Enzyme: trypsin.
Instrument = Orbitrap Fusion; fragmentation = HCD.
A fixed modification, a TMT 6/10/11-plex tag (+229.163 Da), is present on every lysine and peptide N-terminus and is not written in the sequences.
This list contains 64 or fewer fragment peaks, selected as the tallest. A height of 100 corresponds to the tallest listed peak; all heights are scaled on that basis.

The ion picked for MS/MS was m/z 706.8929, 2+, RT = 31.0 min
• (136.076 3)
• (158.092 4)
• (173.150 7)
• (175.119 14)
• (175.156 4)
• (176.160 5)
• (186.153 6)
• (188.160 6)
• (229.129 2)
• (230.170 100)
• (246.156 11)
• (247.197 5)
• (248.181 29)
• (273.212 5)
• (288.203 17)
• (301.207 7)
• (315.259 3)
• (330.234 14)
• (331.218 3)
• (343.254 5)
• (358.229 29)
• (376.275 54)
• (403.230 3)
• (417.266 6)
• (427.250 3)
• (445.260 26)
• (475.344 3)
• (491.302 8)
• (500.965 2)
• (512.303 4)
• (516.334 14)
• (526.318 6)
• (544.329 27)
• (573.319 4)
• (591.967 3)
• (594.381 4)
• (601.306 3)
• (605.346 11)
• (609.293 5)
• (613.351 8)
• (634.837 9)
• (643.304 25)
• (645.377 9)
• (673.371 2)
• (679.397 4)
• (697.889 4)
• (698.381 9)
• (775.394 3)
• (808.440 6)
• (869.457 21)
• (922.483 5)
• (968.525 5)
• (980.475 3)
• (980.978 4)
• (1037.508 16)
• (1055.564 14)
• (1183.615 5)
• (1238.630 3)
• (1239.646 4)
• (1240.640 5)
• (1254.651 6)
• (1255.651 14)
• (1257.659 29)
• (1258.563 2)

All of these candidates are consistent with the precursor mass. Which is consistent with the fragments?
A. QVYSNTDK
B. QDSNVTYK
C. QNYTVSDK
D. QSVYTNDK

(D)
b and y ions that find a matching peak: 6 for A, 5 for B, 6 for C and 12 for D.

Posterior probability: 99%
Fragment annotation:
230.170	whole tag
376.275	y1
358.229	b1
544.329	b3
445.260	b2
869.457	y5
1037.508	b7
1055.564	y7
330.234	a1
516.334	a3
605.346	y3
698.381	precursor-NH3²⁺
491.302	y2
526.318	b3-H2O
417.266	a2
808.440	b5
968.525	y6
922.483	b6
697.889	precursor-H2O²⁺
136.076	imm. Y
427.250	b2-H2O